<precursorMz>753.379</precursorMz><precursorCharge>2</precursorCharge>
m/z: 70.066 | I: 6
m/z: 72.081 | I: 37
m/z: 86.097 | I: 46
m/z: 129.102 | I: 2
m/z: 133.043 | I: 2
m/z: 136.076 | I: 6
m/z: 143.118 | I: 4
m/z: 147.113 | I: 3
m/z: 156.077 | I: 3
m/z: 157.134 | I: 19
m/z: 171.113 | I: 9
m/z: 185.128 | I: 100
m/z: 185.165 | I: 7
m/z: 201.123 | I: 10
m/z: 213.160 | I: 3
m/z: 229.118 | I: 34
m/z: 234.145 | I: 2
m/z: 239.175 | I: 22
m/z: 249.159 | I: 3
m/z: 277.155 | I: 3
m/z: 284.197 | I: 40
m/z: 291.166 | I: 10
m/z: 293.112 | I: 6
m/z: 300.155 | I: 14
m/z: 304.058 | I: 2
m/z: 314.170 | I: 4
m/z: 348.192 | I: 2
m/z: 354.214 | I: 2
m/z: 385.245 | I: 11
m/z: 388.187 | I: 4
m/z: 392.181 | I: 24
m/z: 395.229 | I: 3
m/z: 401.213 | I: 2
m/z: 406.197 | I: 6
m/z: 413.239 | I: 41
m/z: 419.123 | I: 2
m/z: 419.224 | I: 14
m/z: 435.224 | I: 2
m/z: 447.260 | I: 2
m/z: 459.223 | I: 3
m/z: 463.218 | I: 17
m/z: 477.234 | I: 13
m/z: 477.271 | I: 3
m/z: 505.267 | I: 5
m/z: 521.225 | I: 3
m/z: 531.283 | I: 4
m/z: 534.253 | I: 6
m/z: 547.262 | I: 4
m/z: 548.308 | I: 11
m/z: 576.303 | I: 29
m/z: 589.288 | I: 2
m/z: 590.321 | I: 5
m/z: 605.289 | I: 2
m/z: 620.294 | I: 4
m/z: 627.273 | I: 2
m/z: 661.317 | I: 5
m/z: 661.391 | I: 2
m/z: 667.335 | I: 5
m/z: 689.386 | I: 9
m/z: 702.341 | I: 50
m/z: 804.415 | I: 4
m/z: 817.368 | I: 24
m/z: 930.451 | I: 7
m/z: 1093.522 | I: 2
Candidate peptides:
- IAVEYIDPADQGSK - very high, 99%
Molecular formula: C66H104N16O24; Share of listed intensity explained: 87%; Backbone bonds with an ion: 12 of 13; From protein: Cell cycle arrest protein BUB3 (CNAG_02267, J9VSH2); Position in protein: 210-223; Species: Cryptococcus neoformans; Measured neutral mass: 1504.743 Da; Stretches of unproven order: I1-A2
Annotated peaks:
- y1, 147.113
- y2, 234.145
- y3, 291.166
- y4, 419.224
- y5, 534.253
- y6, 605.289
- y7, 702.341
- y8, 817.368
- y9, 930.451
- y10, 1093.522
- y10^2+, 547.262
- y12^2+, 661.317
- b2, 185.128
- b3, 284.197
- b4, 413.239
- b5, 576.303
- b6, 689.386
- b7, 804.415
- y1-18, 129.102
- y4-18, 401.213
- b4-18, 395.229
- a2, 157.134
- a4, 385.245
- a5, 548.308
- a6, 661.391
- int. AV-28, 143.118
- int. AV, 171.113
- int. VE-28, 201.123
- int. VE, 229.118
- int. YI-28, 249.159
- int. YI, 277.155
- int. EY, 293.112
- int. AVE, 300.155
- int. EYI-18, 388.187
- int. VEY, 392.181
- int. EYI, 406.197
- int. AVEY, 463.218
- int. VEYI, 505.267
- int. EYID, 521.225
- immonium P, 70.066
- immonium V, 72.081
- immonium L/I, 86.097
- immonium Y, 136.076

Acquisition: This one is from Cryptococcus neoformans VNI. The sample: strain: clinical isolate 2807 (VNI); material: cytoplasmic protein extract of yeast cells; medium: minimal medium. The protein sample was treated with trypsin for digestion. The mass spectrometer used for acquisition was Q Exactive HF.